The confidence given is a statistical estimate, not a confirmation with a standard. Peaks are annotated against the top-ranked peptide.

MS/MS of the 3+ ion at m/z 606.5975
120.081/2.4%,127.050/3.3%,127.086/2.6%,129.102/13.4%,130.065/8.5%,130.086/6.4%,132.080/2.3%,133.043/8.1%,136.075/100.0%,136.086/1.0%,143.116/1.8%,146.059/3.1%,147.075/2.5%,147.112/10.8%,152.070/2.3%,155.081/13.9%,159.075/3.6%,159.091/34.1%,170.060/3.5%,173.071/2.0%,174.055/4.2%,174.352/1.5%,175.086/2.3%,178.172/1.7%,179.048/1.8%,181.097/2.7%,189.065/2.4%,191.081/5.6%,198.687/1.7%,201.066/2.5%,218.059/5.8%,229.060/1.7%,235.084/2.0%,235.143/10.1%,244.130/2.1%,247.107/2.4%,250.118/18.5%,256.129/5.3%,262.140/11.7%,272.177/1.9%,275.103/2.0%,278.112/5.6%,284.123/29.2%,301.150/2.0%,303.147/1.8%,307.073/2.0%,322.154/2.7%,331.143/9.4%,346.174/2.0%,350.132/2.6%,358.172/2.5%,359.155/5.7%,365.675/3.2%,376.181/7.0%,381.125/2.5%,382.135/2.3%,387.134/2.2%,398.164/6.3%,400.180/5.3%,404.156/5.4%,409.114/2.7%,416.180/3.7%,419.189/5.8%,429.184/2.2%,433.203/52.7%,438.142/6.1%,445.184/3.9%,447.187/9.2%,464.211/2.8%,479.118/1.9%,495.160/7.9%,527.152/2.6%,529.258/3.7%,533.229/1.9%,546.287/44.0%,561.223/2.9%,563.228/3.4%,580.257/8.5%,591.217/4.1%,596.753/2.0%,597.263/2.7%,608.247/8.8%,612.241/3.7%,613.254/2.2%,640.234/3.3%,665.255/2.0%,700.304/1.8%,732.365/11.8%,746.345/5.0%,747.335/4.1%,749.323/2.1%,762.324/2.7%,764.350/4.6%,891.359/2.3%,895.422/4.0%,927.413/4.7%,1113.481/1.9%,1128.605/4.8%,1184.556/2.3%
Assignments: 147.112 -> y1, 262.140 -> y2, 376.181 -> y3, 433.203 -> y4, 546.287 -> y5, 764.350 -> y6, 927.413 -> y7, 464.211 -> y7^2, 1113.481 -> y9, 278.112 -> b2, 438.142 -> b3, 495.160 -> b4, 608.247 -> b5, 762.324 -> b7, 891.359 -> b8, 129.102 -> y1-18, 130.086 -> y1-17, 244.130 -> y2-18, 358.172 -> y3-18, 359.155 -> y3-17, 416.180 -> y4-17, 529.258 -> y5-17, 746.345 -> y6-18, 747.335 -> y6-17, 591.217 -> b5-17, 250.118 -> a2, 127.086 -> internal PG-28, 155.081 -> internal PG, 218.059 -> internal C(cam)G, 284.123 -> internal PGE, 331.143 -> internal C(cam)GL, 350.132 -> internal GEY, 382.135 -> internal YW(diox), 400.180 -> internal LGND, 447.187 -> internal PGEY, 665.255 -> internal PGEYW(diox), 133.043 -> immonium C(cam), 136.075 -> immonium Y, 159.091 -> immonium W
Rank 1: NYC(cam)GLPGEYW(diox)LGNDK 0.90
Modifications: carbamidomethylation on C3 and dioxidation on W10
Formula: C80H112N20O27S
Intensity explained: 71%
Bonds covered: 13 of 14
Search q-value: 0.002
Source protein: Fibrinogen beta chain (FGB, P02675)
Organism: Homo sapiens
Order not fixed by the main ion series: N1-Y2

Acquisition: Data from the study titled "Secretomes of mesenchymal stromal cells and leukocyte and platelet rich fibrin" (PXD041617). Source organism: Homo sapiens. Conditions of this sample: material: L-PRF conditioned medium; extract: conditioned medium, 3 kDa ultrafiltration. The protease here was trypsin. Measured on LTQ Orbitrap Elite (HCD).